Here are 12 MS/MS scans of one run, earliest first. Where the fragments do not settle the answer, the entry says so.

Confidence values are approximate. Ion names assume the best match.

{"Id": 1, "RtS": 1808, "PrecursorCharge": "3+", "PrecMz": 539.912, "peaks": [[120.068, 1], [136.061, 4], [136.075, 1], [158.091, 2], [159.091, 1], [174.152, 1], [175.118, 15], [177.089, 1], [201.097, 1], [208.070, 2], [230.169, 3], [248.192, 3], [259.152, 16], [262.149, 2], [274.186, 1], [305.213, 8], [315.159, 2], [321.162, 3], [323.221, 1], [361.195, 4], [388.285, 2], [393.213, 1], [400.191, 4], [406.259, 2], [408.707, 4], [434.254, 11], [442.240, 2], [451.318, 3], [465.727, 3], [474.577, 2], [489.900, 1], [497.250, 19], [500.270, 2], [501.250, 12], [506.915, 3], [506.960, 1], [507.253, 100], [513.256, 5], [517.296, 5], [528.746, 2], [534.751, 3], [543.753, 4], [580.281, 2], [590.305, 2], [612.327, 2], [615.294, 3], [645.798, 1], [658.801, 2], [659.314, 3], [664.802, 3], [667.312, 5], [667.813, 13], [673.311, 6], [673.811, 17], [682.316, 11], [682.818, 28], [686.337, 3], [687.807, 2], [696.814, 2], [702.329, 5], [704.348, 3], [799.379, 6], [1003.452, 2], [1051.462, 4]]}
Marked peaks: 175.12 is y_1, 361.20 is y_2, 517.30 is y_3, 259.15 is y_3^2, 408.71 is y_6^2, 465.73 is y_7^2, 434.25 is b_1, 158.09 is y_1-17, 500.27 is y_3-17, 615.29 is y_4-17, 702.33 is y_5-17, 799.38 is y_6-17, 400.19 is y_6-17^2, 543.75 is y_9-98^2, 590.31 is b_3-98, 704.35 is b_4-98, 1003.45 is b_7-98, 580.28 is b_8-98^2, 406.26 is a_1, 507.25 is p-98^3, 159.09 is Imm-W, 305.21 is tag ion
Proposed sequence: (+304.21)-ESS(+79.97)NPSDRWR
Posterior probability: 55%
Could also be: (+304.21)-ES(+79.97)SNPSDRWR 40%
The site of the modification is ambiguous.

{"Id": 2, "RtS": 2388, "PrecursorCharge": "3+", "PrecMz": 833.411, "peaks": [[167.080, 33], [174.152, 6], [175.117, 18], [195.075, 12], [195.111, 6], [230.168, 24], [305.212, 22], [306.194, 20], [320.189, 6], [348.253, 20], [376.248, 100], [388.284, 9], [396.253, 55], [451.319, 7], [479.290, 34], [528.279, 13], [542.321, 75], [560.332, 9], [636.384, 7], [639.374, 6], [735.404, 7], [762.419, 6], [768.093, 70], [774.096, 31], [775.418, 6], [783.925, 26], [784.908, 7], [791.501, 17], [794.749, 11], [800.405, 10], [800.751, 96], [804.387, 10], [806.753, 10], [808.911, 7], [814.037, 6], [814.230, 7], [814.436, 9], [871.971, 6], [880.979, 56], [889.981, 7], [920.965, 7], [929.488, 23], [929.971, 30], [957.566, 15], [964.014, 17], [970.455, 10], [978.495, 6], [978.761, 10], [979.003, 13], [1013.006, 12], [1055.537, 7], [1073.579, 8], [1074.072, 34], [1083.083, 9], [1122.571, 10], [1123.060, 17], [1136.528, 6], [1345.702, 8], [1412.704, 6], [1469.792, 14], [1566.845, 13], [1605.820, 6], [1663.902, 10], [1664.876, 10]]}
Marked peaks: 175.12 is y_1, 791.50 is y_4, 396.25 is y_4^2, 1055.54 is y_6, 528.28 is y_6^2, 929.97 is y_15^2, 376.25 is b_1, 957.57 is y_6-98, 479.29 is y_6-98^2, 1469.79 is y_12-98, 735.40 is y_12-98^2, 1566.85 is y_13-98, 783.93 is y_13-98^2, 1663.90 is y_14-98, 880.98 is y_15-98^2, 920.97 is y_15-18^2, 1013.01 is y_17-98^2, 542.32 is b_3-98, 639.37 is b_4-98, 1345.70 is b_12-98, 348.25 is a_1, 800.75 is p-98^3, 195.11 is internal-PP, 305.21 is tag ion
Proposed sequence: (+304.21)-APS(+79.97)PPPPGSEAAPS(+79.97)PSK(+304.21)R
Posterior probability: 90%
Could also be: none found

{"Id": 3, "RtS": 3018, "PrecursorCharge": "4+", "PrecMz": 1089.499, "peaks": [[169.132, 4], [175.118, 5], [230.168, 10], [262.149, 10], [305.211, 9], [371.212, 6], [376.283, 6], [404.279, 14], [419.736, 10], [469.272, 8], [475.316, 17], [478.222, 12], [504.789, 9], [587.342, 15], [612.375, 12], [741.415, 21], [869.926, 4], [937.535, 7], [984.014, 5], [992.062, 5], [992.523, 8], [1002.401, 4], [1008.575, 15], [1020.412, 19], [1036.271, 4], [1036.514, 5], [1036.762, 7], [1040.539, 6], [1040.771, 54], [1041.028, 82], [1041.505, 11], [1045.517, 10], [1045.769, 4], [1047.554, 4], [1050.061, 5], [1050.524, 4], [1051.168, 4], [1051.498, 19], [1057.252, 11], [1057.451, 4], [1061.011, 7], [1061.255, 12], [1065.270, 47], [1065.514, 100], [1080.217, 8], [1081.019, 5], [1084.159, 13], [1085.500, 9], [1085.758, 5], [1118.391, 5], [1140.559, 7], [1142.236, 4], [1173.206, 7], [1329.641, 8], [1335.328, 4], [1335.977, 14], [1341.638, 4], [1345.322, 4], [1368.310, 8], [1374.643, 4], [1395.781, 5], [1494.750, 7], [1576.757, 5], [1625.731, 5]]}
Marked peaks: 175.12 is y_1, 262.15 is y_2, 478.22 is y_4, 1118.39 is y_10, 404.28 is b_1, 475.32 is b_2, 612.38 is b_3, 741.42 is b_4, 371.21 is b_4^2, 419.74 is b_5^2, 937.54 is b_6, 469.27 is b_6^2, 1008.58 is b_7, 504.79 is b_7^2, 1020.41 is y_10-98, 376.28 is a_1, 305.21 is tag ion
Proposed sequence: (+304.21)-VAHEPVAPPEDK(+304.21)ES(+79.97)ESEAK(+304.21)VDGETAS(+79.97)DSESR
Posterior probability: 30%
Could also be: (+304.21)-VAHEPVAPPEDK(+304.21)ESES(+79.97)EAK(+304.21)VDGETAS(+79.97)DSESR 30%; (+304.21)-VAHEPVAPPEDK(+304.21)ES(+79.97)ESEAK(+304.21)VDGET(+79.97)ASDSESR 10%; (+304.21)-VAHEPVAPPEDK(+304.21)ESES(+79.97)EAK(+304.21)VDGET(+79.97)ASDSESR 10%
The site of the modification is ambiguous.

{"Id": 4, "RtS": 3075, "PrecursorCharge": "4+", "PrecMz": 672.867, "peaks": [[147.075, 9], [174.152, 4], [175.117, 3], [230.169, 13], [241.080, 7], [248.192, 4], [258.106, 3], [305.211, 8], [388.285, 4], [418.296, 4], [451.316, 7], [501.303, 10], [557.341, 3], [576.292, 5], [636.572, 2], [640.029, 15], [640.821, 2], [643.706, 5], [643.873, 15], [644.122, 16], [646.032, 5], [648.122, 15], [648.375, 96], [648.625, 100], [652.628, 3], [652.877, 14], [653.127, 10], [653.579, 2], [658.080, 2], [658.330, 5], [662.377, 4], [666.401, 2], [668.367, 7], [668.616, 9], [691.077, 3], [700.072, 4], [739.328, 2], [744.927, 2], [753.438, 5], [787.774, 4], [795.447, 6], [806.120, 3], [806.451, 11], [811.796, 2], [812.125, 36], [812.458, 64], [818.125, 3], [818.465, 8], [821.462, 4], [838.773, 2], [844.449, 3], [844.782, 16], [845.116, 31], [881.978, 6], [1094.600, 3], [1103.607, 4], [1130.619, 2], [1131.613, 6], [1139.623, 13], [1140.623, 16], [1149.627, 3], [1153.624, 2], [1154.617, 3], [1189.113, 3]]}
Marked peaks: 451.32 is y_1, 666.40 is y_3, 753.44 is y_4, 744.93 is y_8^2, 795.45 is y_9^2, 418.30 is b_1, 501.30 is b_7-98^2, 648.38 is p-98^4, 668.37 is p-18^4, 668.62 is p-17^4, 305.21 is tag ion, 648.63 is p-98^4 13C
Proposed sequence: (+304.21)-LS(+79.97)SLRASTSK(+304.21)SESSQK(+304.21)
Posterior probability: 35%
Could also be: (+304.21)-LSSLRAS(+79.97)TSK(+304.21)SESSQK(+304.21) 30%; (+304.21)-LSS(+79.97)LRASTSK(+304.21)SESSQK(+304.21) 20%
The site of the modification is ambiguous.

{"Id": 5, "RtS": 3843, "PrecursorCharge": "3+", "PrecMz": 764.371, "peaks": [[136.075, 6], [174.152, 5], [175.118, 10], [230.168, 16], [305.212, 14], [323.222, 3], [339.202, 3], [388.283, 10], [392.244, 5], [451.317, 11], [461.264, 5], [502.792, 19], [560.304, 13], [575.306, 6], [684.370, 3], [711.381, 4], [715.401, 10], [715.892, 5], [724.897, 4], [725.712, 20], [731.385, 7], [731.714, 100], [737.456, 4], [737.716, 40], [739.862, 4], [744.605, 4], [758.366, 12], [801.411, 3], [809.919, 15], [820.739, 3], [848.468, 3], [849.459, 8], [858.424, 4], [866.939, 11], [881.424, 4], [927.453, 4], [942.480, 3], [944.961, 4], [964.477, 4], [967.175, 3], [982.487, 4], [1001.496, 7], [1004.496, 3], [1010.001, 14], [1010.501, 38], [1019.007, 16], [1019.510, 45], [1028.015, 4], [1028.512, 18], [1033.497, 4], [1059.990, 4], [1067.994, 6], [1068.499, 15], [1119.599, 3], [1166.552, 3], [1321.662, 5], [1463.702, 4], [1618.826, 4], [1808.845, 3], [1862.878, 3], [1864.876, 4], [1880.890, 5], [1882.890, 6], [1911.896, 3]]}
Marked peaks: 451.32 is y_1, 502.79 is y_5^2, 1119.60 is y_6, 560.30 is y_6^2, 1321.66 is y_8, 1618.83 is y_11, 809.92 is y_11^2, 866.94 is y_12^2, 392.24 is b_1, 737.46 is y_3-17, 801.41 is y_11-17^2, 858.42 is y_12-17^2, 461.26 is b_2-98, 575.31 is b_3-98, 731.71 is p-98^3, 758.37 is p-18^3, 136.08 is Imm-Y, 305.21 is tag ion
Proposed sequence: (+304.21)-SS(+79.97)NPSISDDSYFRK(+304.21)
Posterior probability: 98%
Could also be: none found

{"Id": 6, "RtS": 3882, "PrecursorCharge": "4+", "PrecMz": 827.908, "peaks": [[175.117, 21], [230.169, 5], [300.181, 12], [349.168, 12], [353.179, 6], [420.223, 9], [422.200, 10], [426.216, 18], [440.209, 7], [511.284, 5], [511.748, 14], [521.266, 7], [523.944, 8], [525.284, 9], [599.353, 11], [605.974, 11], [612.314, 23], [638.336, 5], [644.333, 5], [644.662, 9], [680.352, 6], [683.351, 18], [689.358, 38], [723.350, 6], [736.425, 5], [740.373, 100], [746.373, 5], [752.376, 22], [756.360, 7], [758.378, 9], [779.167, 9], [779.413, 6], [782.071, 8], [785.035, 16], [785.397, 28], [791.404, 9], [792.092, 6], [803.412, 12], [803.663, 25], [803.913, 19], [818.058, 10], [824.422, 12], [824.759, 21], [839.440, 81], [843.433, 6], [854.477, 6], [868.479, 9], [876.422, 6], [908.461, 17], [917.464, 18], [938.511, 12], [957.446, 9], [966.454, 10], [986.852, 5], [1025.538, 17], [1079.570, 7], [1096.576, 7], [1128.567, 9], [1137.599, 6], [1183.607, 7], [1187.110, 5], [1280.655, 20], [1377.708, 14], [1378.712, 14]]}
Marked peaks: 175.12 is y_1, 426.22 is y_4, 525.28 is y_5, 612.31 is y_6, 683.35 is y_7, 740.37 is y_8, 839.44 is y_9, 420.22 is y_9^2, 938.51 is y_10, 1025.54 is y_11, 1096.58 is y_12, 1183.61 is y_13, 1280.66 is y_14, 1377.71 is y_15, 689.36 is y_15^2, 966.45 is b_10^2, 723.35 is y_8-17, 680.35 is y_15-18^2, 349.17 is b_3-98^2, 511.75 is b_6-98^2, 917.46 is b_10-98^2, 957.45 is b_10-18^2, 803.41 is p-98^4, 353.18 is internal-PPSA, 440.21 is internal-PPSAS, 803.66 is p-98^4 13C, 803.91 is p-98^4 13C2, 1378.71 is y_15 13C
Proposed sequence: (+304.21)-S(+79.97)RS(+79.97)PLDK(+304.21)DTYPPSASVVGASVGGHR
Posterior probability: 99%
Could also be: none found

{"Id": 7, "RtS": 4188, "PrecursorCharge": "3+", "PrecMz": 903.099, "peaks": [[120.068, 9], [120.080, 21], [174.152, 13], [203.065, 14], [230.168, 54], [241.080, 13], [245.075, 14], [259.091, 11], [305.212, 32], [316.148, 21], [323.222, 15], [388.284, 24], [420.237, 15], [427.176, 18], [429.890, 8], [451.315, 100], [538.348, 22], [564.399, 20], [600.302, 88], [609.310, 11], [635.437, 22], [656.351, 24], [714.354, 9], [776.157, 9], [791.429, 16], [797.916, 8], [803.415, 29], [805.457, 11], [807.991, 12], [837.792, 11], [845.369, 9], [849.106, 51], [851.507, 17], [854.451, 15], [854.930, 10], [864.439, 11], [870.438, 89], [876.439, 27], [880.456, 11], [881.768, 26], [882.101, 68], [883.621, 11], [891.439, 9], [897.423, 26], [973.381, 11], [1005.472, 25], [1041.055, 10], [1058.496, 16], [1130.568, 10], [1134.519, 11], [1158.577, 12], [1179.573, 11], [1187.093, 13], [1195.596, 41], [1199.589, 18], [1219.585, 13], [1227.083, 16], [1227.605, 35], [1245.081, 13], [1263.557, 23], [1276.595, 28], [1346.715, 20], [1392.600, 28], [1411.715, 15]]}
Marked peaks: 451.32 is y_1, 564.40 is y_2, 635.44 is y_3, 851.51 is y_5, 420.24 is b_1, 791.43 is b_4, 1130.57 is b_8, 1346.72 is y_9-64, 1199.59 is b_9-98, 600.30 is b_9-98^2, 870.44 is p-98^3, 881.77 is p-64^3, 897.42 is p-17^3, 305.21 is tag ion, 882.10 is p-64^3 13C
Proposed sequence: (+304.21)-DNTRPGANS(+79.97)PEM(+15.99)WSEAIK(+304.21)
Posterior probability: 90%
Could also be: none found

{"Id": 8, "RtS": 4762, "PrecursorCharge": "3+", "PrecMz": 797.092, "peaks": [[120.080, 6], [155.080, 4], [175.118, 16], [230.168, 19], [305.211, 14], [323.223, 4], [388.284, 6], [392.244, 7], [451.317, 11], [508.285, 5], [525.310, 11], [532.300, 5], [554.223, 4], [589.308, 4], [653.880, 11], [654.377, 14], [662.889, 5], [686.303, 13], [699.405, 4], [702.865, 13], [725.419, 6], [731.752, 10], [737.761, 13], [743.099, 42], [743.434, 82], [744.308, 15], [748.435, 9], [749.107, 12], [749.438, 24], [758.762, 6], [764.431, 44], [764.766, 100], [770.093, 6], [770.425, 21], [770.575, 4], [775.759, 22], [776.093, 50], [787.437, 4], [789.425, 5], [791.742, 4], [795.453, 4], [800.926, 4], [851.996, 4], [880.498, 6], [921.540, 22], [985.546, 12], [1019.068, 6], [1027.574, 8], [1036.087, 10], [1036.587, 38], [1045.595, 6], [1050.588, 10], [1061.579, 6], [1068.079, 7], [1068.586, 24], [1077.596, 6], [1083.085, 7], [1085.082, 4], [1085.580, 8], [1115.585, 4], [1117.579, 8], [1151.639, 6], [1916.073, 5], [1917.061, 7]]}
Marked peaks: 175.12 is y_1, 589.31 is y_5, 789.43 is y_7, 985.55 is y_9, 880.50 is y_13^2, 392.24 is b_1, 702.87 is b_7^2, 800.93 is b_9^2, 525.31 is y_5-64, 921.54 is y_9-64, 1050.59 is y_10-64, 532.30 is b_3-98, 653.88 is b_7-98^2, 795.45 is b_10-98^2, 852.00 is b_11-98^2, 764.43 is p-98^3, 775.76 is p-64^3, 305.21 is tag ion, 654.38 is b_7-98^2 13C, 764.77 is p-98^3 13C, 776.09 is p-64^3 13C
Proposed sequence: (+304.21)-SAS(+79.97)VNK(+304.21)EPVSLPGIM(+15.99)R
Posterior probability: 85%
Could also be: anything else 15%

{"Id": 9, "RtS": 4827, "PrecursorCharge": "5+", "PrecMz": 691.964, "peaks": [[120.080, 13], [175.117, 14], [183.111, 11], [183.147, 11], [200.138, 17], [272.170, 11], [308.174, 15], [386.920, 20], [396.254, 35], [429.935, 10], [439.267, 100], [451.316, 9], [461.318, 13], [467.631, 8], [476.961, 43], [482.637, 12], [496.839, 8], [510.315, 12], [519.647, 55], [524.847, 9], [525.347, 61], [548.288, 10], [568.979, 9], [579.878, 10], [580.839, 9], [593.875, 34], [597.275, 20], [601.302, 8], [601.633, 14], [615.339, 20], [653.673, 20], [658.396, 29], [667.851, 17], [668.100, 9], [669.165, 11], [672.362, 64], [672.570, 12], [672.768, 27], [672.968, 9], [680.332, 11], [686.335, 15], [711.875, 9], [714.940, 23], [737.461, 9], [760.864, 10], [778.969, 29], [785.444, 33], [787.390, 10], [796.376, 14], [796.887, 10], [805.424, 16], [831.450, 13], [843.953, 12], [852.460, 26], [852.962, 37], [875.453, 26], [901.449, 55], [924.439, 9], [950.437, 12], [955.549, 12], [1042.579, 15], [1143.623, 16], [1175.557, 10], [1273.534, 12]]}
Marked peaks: 175.12 is y_1, 950.44 is y_16^2, 461.32 is b_3^2, 496.84 is b_4^2, 525.35 is b_5^2, 593.88 is b_6^2, 396.25 is b_6^3, 658.40 is b_7^2, 439.27 is b_7^3, 714.94 is b_8^2, 476.96 is b_8^3, 778.97 is b_9^2, 519.65 is b_9^3, 597.28 is y_10-98^2, 760.86 is y_13-98^2, 796.38 is y_14-98^2, 901.45 is y_16-98^2, 672.36 is p-98^5
Proposed sequence: (+304.21)-K(+304.21)LAAGHELQPLAIVDQRPSS(+79.97)RASS(+79.97)R
Posterior probability: 20%
Could also be: (+304.21)-K(+304.21)LAAGHELQPLAIVDQRPS(+79.97)SRASS(+79.97)R 15%; (+304.21)-K(+304.21)LAAGHELQPLAIVDQRPS(+79.97)S(+79.97)RASSR 15%; (+304.21)-K(+304.21)LAAGHELQPLAIVDQRPSSRAS(+79.97)S(+79.97)R 15%; anything else 35%
The site of the modification is ambiguous.

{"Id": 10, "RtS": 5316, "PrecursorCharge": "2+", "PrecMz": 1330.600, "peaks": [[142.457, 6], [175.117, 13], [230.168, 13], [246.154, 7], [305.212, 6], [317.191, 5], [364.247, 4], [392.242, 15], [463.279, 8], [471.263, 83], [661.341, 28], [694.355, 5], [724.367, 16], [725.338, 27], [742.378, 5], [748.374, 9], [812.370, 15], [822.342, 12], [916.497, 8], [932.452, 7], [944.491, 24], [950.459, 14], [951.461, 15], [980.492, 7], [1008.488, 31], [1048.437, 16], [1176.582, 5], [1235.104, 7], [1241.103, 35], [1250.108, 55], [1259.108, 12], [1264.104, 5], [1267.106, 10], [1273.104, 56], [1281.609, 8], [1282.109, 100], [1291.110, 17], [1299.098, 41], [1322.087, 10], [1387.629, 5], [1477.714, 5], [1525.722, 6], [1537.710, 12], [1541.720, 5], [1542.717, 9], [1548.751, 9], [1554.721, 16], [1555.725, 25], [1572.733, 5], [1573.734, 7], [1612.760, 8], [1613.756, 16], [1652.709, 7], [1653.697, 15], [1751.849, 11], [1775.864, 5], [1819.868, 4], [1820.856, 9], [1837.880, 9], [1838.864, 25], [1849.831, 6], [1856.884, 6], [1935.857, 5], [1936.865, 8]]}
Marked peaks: 175.12 is y_1, 246.15 is y_2, 317.19 is y_3, 471.26 is y_5, 822.34 is y_8, 1048.44 is y_10, 1652.71 is y_16, 1935.86 is y_19, 392.24 is b_1, 463.28 is b_2, 725.34 is b_4, 812.37 is b_5, 1008.49 is b_7, 1176.58 is b_9, 1541.72 is b_12, 1612.76 is b_13, 1838.86 is b_15, 724.37 is y_8-98, 950.46 is y_10-98, 1554.72 is y_16-98, 1837.88 is y_19-98, 661.34 is b_4-64, 748.37 is b_5-64, 944.49 is b_7-64, 1477.71 is b_12-64, 1548.75 is b_13-64, 1820.86 is b_15-18, 364.25 is a_1, 980.49 is a_7, 1281.61 is p-98^2, 1322.09 is p-17^2, 305.21 is tag ion, 951.46 is y_10-98 13C, 1542.72 is b_12 13C, 1555.73 is y_16-98 13C, 1936.87 is y_19 13C
Proposed sequence: (+304.21)-SAM(+15.99)DSPVPASMFAPEPSS(+79.97)PGAAR
Posterior probability: 95%
Could also be: none found

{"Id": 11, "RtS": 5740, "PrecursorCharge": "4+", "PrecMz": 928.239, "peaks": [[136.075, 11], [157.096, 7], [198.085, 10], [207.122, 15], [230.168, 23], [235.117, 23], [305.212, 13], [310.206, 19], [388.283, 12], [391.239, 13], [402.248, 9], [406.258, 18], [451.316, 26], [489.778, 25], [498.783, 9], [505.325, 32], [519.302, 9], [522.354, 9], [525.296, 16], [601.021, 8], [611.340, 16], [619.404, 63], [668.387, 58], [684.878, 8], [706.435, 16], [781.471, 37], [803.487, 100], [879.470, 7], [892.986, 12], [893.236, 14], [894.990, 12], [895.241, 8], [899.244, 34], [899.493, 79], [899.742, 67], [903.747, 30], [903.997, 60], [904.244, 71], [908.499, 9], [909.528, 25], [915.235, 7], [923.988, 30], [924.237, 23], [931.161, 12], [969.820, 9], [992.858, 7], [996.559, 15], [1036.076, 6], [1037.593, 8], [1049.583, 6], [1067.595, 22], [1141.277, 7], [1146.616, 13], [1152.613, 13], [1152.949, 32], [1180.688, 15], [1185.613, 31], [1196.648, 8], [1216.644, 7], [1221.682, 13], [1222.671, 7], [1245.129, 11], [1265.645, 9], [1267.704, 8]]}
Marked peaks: 451.32 is y_1, 522.35 is y_2, 619.40 is y_3, 310.21 is y_3^2, 706.44 is y_4, 803.49 is y_5, 402.25 is y_5^2, 1037.59 is y_7, 519.30 is y_7^2, 1221.68 is y_9, 611.34 is y_9^2, 684.88 is y_10^2, 601.02 is y_11^3, 1265.65 is y_18^2, 406.26 is b_1, 505.33 is b_2, 668.39 is b_3, 781.47 is b_4, 909.53 is b_5, 996.56 is b_6, 1067.60 is b_7, 1180.69 is b_8, 1267.70 is b_9, 1245.13 is b_17^2, 969.82 is b_21^3, 1036.08 is y_14-17^2, 1216.64 is y_18-98^2, 1049.58 is b_7-18, 903.75 is p-98^4, 923.99 is p-17^4, 207.12 is internal-PH-28, 235.12 is internal-PH, 136.08 is Imm-Y, 305.21 is tag ion, 904.00 is p-98^4 13C, 904.24 is p-98^4 13C2, 924.24 is p-17^4 13C
Proposed sequence: (+304.21)-TVYLQSALSSS(+79.97)TSAEK(+304.21)FPSPHPSPAK(+304.21)
Posterior probability: 30%
Could also be: (+304.21)-TVYLQSALSSSTS(+79.97)AEK(+304.21)FPSPHPSPAK(+304.21) 30%; (+304.21)-TVYLQSALSS(+79.97)STSAEK(+304.21)FPSPHPSPAK(+304.21) 20%; (+304.21)-TVYLQSALSSST(+79.97)SAEK(+304.21)FPSPHPSPAK(+304.21) 10%
The site of the modification is ambiguous.

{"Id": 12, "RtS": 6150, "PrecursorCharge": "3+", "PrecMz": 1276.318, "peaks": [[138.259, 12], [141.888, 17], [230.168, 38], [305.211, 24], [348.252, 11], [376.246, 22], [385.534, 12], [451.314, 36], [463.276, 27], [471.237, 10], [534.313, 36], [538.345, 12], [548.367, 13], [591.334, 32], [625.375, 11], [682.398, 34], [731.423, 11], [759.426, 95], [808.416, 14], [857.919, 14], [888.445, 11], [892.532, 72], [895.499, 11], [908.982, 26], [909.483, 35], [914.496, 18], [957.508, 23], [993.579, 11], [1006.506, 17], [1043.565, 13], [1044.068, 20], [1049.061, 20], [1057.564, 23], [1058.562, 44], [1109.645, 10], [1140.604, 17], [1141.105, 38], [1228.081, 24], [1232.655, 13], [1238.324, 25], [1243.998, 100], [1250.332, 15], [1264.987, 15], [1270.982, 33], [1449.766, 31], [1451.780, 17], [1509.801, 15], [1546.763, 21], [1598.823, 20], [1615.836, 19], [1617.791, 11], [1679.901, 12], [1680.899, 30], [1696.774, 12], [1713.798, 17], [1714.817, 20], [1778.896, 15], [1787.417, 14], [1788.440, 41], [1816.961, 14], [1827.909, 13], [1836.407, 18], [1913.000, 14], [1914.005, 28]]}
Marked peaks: 451.31 is y_1, 538.35 is y_2, 625.38 is y_3, 682.40 is y_4, 892.53 is y_6, 993.58 is y_7, 1449.77 is y_12, 1713.80 is y_14, 376.25 is b_1, 463.28 is b_2, 534.31 is b_3, 591.33 is b_4, 759.43 is b_6, 1509.80 is b_14, 1679.90 is b_16, 1816.96 is b_17, 908.98 is b_17^2, 1914.01 is b_18, 957.51 is b_18^2, 1057.56 is b_20^2, 1615.84 is y_14-98, 1696.77 is y_14-17, 808.42 is y_14-98^2, 1913.00 is y_17-98, 1140.60 is b_22-98^2, 348.25 is a_1, 731.42 is a_6, 305.21 is tag ion, 909.48 is b_17^2 13C, 1141.11 is b_22-98^2 13C
Proposed sequence: (+304.21)-ASAGPAPGPVVTAEGLHPSLPS(+79.97)PTGNSTPLGSSK(+304.21)
Posterior probability: 98%
Could also be: none found

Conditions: The study's record names Homo sapiens and Bos taurus. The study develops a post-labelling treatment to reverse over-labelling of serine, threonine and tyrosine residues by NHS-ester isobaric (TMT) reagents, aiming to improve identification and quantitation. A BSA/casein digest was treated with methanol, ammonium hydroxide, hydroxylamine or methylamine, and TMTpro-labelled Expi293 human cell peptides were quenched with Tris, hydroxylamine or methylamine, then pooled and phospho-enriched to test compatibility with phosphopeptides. Sample conditions: strain: Expi293; material: cell line tryptic peptides; treatment: pooled quench conditions; extract: phosphopeptide enriched (Zr IMAC); pooled channels: Tris, hydroxylamine, methylamine quench. Digest: trypsin. Precursors were fragmented using HCD; instrument: Orbitrap Ascend.